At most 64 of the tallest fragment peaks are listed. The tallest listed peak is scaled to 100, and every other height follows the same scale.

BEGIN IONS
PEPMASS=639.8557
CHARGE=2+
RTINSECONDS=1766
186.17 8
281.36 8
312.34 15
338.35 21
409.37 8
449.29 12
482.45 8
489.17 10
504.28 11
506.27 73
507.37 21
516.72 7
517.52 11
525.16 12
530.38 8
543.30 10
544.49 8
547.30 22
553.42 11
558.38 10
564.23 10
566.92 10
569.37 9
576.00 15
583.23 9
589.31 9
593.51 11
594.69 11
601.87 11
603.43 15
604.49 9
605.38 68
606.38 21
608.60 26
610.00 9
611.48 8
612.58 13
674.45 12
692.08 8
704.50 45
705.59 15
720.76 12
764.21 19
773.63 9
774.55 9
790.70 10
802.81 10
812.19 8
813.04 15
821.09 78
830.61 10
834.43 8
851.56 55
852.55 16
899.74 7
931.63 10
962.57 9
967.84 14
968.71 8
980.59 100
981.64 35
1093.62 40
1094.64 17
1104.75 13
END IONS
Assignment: [Carbamidomethyl]-KLEFVVGHHR
Reliability: 75%
Other contenders: K[Carbamidomethyl]LEFVVGHHR (prob. 15%)
The doubt is over which residue is modified.
Protein match: Period circadian protein (per, P07663); Protein positions: 485-494; Taxon: Drosophila melanogaster
Peak labels for the first candidate:
- 312.34: y(2)
- 449.29: y(3)
- 506.27: y(4)
- 605.38: y(5)
- 704.50: y(6)
- 851.56: y(7)
- 980.59: y(8)
- 1093.62: y(9)
- 186.17: b(1)
- 674.45: b(5)
- 773.63: b(6)
- 830.61: b(7)
- 1104.75: b(9)
- 834.43: y(7)-NH3
- 962.57: y(8)-H2O
- 281.36: b(2)-H2O
- 558.38: b(4)-NH3
- 507.37: y(4) iso1
- 606.38: y(5) iso1
- 705.59: y(6) iso1
- 852.55: y(7) iso1
- 981.64: y(8) iso1
- 1094.64: y(9) iso1

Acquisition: Taxon: Drosophila melanogaster. Digestion was done with trypsin. Fragment spectra were generated by CID and measured on LTQ Orbitrap Elite. Low-resolution MS/MS; allow 0.5 m/z on fragment masses.